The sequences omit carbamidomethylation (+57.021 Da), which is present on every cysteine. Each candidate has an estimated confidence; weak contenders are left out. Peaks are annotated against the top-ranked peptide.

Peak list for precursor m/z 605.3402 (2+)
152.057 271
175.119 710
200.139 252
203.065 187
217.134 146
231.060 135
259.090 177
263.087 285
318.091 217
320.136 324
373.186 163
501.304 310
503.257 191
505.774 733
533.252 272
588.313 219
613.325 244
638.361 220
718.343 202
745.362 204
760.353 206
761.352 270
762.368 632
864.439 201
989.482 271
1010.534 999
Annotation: 501.304 y5 | 638.361 y6 +H | 1010.534 y9 +PFQ | 505.774 y9(2+) | 200.139 b2 +AK | 373.186 PFQ internal
Putative peptide: AKPFQHPGLSK 90%
Mods: none; Elemental formula: C56H88N16O14; Calculated mass: 1208.6666 Da; Error: -0.6 ppm; Matched intensity: 33%; Bond coverage: 3 of 10; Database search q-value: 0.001; Source protein: Probable branched-chain-amino-acid aminotransferase (SPOA0291, Q5LKT8); Position in protein: 122-132; Observed mass: 1208.666 Da

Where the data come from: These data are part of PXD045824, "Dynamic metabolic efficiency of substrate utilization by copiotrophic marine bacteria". The study covers Alteromonas macleodii and Ruegeria pomeroyi DSS-3. Proteolytic enzyme: trypsin. The peptides were measured on Orbitrap Fusion.